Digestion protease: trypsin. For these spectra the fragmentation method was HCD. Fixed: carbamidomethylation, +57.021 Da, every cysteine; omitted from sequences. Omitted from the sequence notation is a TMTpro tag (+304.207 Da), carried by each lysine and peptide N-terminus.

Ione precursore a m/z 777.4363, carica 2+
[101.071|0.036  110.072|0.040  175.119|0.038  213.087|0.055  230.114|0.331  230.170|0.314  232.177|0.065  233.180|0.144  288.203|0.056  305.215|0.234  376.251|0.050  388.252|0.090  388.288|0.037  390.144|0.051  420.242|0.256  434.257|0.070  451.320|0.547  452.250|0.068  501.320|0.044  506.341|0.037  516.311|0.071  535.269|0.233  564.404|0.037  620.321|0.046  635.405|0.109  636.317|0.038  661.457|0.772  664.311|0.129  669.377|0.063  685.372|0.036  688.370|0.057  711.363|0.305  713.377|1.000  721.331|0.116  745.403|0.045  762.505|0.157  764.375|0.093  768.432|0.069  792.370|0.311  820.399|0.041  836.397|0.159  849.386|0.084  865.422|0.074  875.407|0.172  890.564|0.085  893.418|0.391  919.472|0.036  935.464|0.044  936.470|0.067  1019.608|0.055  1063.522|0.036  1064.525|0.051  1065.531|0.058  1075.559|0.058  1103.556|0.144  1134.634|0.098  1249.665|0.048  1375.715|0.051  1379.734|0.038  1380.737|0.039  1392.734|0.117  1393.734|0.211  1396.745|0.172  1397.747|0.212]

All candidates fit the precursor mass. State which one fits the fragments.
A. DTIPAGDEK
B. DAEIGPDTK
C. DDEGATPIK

C: DDEGATPIK.

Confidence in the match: 99%
Ion assignments: 230.114 = int(GAT) | 305.215 = whole tag | 420.242 = b1 | 451.320 = y1 | 535.269 = b2 | 564.404 = y2 | 636.317 = a3 | 661.457 = y3 | 664.311 = b3 | 721.331 = b4 | 762.505 = y4 | 764.375 = a5 | 768.432 = parent-18(2+) | 792.370 = b5 | 865.422 = a6 | 875.407 = b6-18 | 890.564 = y6 | 893.418 = b6 | 1019.608 = y7 | 1075.559 = a8 | 1103.556 = b8 | 1134.634 = y8